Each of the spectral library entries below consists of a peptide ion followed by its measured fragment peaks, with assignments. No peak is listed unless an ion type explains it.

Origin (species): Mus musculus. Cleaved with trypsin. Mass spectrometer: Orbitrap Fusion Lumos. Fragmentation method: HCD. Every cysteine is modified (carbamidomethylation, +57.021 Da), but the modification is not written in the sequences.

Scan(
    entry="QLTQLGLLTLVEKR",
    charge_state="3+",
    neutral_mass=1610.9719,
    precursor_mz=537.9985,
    ms2=[(143.117, 0.43, "int. LG-CO"), (171.112, 0.45, "int. LG"), (175.118, 0.22, "y1"), (185.164, 0.19, "int. LV-CO"), (187.144, 0.16, "int. LT-CO"), (197.127, 0.40, "int. LT-H2O"), (212.102, 0.12, "int. TQ-H2O"), (213.159, 0.06, "int. LV"), (214.154, 0.30, "a2"), (215.138, 0.15, "int. LT"), (224.139, 0.07, "b2-H2O"), (225.123, 0.06, "b2-NH3"), (230.112, 0.38, "int. TQ"), (242.149, 0.08, "b2"), (284.196, 0.34, "int. LGL"), (303.213, 0.39, "y2"), (322.709, 0.07, "y5^2"), (325.186, 0.14, "b3-H2O"), (326.169, 0.10, "b3-NH3"), (343.197, 0.12, "b3"), (373.231, 0.16, "y6^2"), (385.244, 0.08, "int. GLLT"), (429.773, 0.22, "y7^2"), (432.255, 0.42, "y3"), (453.244, 0.08, "b4-H2O"), (454.226, 0.10, "b4-NH3"), (486.316, 0.07, "y8^2"), (486.821, 0.07, "y8^2 13C"), (514.827, 0.32, "y9^2"), (531.325, 0.58, "y4"), (531.992, 0.09, "precursor-H2O^3"), (571.368, 0.24, "y10^2"), (623.351, 0.33, "b6-H2O"), (626.889, 0.17, "y11-NH3^2"), (644.409, 0.55, "y5"), (685.923, 0.14, "y12^2"), (736.434, 0.35, "b7-H2O"), (745.457, 1.00, "y6"), (849.512, 0.08, "b8-H2O"), (858.542, 0.31, "y7"), (1028.646, 0.29, "y9"), (1141.728, 0.14, "y10")]
)
Match confidence: 99%

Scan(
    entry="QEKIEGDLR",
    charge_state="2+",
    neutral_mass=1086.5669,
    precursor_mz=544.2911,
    ms2=[(175.118, 0.36, "y1"), (230.113, 0.12, "a2"), (240.097, 0.17, "b2-H2O"), (241.081, 0.19, "b2-NH3"), (258.108, 0.11, "b2"), (271.176, 0.05, "y2-NH3"), (288.203, 0.17, "y2"), (535.286, 1.00, "precursor-H2O^2"), (812.464, 0.06, "y7-H2O"), (813.443, 0.07, "y7-NH3"), (830.475, 0.79, "y7"), (959.522, 0.09, "y8")]
)
Match confidence: 90%

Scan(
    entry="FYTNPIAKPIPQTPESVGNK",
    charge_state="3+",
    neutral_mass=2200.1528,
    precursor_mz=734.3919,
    ms2=[(120.080, 0.42, "imm(F)"), (129.102, 0.30, "y1-H2O"), (136.075, 0.39, "imm(Y)"), (147.112, 0.12, "y1"), (183.148, 0.22, "int. PI-CO"), (187.106, 0.06, "int. SV"), (200.138, 0.19, "int. AK"), (211.143, 0.15, "int. PI"), (212.103, 0.07, "int. NP"), (216.096, 0.12, "int. TN"), (226.118, 0.23, "int. PQ"), (261.157, 0.06, "y2"), (282.180, 0.23, "int. PIA"), (283.143, 0.87, "a2"), (311.139, 0.43, "b2"), (318.176, 0.12, "y3"), (327.166, 0.12, "int. PQT"), (365.690, 0.14, "y7^2"), (394.179, 0.10, "b3-H2O"), (396.222, 0.08, "int. NPIA"), (410.275, 0.25, "int. PIAK"), (412.186, 0.18, "b3"), (416.211, 0.06, "y8^2"), (480.235, 0.05, "y9^2"), (487.252, 0.07, "y5-NH3"), (504.277, 0.11, "y5"), (508.218, 0.11, "b4-H2O"), (519.765, 0.12, "y10-H2O^2"), (528.770, 0.40, "y10^2"), (620.415, 0.22, "int. PIAKPI"), (697.883, 0.13, "y13^2"), (730.373, 0.57, "y7"), (789.943, 0.05, "y15^2"), (829.965, 0.09, "y16-NH3^2"), (831.422, 0.30, "y8"), (838.473, 1.00, "y16^2"), (895.495, 0.10, "y17^2"), (895.995, 0.15, "y17^2 13C"), (946.018, 0.28, "y18^2"), (946.520, 0.36, "y18^2 13C"), (959.473, 0.07, "y9"), (1056.533, 0.74, "y10"), (1128.614, 0.06, "b10-NH3"), (1145.628, 0.06, "b10"), (1169.609, 0.07, "y11"), (1266.672, 0.67, "y12")]
)
Match confidence: 99%